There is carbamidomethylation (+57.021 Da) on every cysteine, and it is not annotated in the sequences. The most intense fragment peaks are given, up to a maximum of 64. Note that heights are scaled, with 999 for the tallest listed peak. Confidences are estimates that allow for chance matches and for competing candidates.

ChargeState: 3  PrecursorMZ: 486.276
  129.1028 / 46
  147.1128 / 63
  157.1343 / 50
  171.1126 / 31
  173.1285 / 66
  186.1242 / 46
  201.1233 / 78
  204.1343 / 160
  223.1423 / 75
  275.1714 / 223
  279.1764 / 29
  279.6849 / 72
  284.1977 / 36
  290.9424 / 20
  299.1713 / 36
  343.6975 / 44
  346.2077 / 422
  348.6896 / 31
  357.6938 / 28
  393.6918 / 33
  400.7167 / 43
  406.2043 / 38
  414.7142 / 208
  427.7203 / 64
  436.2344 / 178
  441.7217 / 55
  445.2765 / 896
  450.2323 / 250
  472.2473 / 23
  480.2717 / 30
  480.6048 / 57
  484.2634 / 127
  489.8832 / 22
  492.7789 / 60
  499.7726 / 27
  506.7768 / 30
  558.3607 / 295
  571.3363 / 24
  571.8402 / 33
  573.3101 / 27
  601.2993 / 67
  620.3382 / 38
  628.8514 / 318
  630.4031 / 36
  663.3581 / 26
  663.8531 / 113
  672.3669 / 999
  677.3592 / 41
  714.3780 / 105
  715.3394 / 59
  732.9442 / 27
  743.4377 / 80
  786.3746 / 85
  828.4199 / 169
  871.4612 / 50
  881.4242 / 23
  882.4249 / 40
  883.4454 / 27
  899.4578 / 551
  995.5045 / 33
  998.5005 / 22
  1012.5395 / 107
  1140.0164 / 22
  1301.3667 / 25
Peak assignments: y1 +K = 147.1128; y2 +G = 204.1343; y3 +A = 275.1714; y4 +A = 346.2077; y5 +V = 445.2765; y5++ = 223.1423; y6 +I = 558.3607; y6++ = 279.6849; y8 +NA = 743.4377; y11++ +RLE = 571.3363; y12++ +D = 628.8514; y13++ +S = 672.3669; b2 +LS = 201.1233; b4 +DR = 472.2473; b6 +LE = 714.3780; b6++ = 357.6938; b7 +N = 828.4199; b7++ = 414.7142; b8 +A = 899.4578; b8++ = 450.2323; b9 +I = 1012.5395; b9++ = 506.7768; y1-H2O = 129.1028; y2-H2O = 186.1242; y12-NH3++ = 620.3382; y13-H2O++ = 663.3581; y13-NH3++ = 663.8531; b6-H2O++ = 348.6896; b7-NH3++ = 406.2043; b8-NH3 = 882.4249; b8-NH3++ = 441.7217; a2 = 173.1285; a8 = 871.4612; p-H2O+++ = 480.2717; p-NH3+++ = 480.6048; internal-VA = 171.1126; internal-AIV = 284.1977; internal-NAI = 299.1713; y11++ isotope = 571.8402
ID: LSDRLENAIVAAGK
Reliability: 99%
Formula: C62H109N19O21
Calculated monoisotopic mass: 1455.8045 Da
Backbone bonds with an ion: 12 of 13
From protein: Pre-mRNA-splicing factor cwf7 (cwf7, Q9USV3)
Position in protein: 55-68
Protein's organism: Schizosaccharomyces pombe
Neutral mass: 1455.806 Da
Stretches of unproven order: L5-E6

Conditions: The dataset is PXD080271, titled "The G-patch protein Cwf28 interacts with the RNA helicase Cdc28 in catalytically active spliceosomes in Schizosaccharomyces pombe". Species: Schizosaccharomyces pombe. Recorded for this sample: strain: h- cwf28-TAP::KanMX4; genotype: Cwf28 C-terminally TAP-tagged; material: tandem affinity purification eluate from cells; treatment: bait: Cwf28-TAP; medium: YE + 5S, 32 °C; extract: tandem affinity purification, tryptic digest. Enzymatic digestion was performed using trypsin. Fragmentation by HCD; spectra measured on LTQ Orbitrap Elite.